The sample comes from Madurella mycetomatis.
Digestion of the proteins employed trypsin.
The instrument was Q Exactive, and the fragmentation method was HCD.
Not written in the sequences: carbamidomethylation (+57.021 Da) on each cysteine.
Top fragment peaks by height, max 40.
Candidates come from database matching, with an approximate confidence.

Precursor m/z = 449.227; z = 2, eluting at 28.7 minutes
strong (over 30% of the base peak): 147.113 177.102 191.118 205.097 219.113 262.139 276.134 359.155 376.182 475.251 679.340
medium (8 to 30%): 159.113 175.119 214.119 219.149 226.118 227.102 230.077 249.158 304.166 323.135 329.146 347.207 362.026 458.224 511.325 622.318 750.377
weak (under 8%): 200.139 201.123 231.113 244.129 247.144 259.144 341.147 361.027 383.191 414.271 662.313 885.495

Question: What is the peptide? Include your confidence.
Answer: FAGFVNDK - confident, 99%

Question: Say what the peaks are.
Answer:
y1 147.11
GF-CO internal 177.10
a2 191.12
GF internal 205.10
VN internal 214.12
b2 219.11
FV-CO internal 219.15
ND internal 230.08
y2-H2O 244.13
FV internal 247.14
y2 262.14
b3 276.13
GFV internal 304.17
VND internal 329.15
y3-NH3 359.16
y3 376.18
y4-NH3 458.22
y4 475.25
y5 622.32
y6-NH3 662.31
y6 679.34
y7 750.38

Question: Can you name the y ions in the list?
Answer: y1, y2, y3, y4, y5, y6 and y7.

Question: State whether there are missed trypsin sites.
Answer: None present.

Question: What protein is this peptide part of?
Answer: Ribosomal eL28/Mak16 domain-containing protein (MMYC01_208763, A0A175VNZ2), residues 44 to 51.

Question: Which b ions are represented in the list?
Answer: b2 and b3.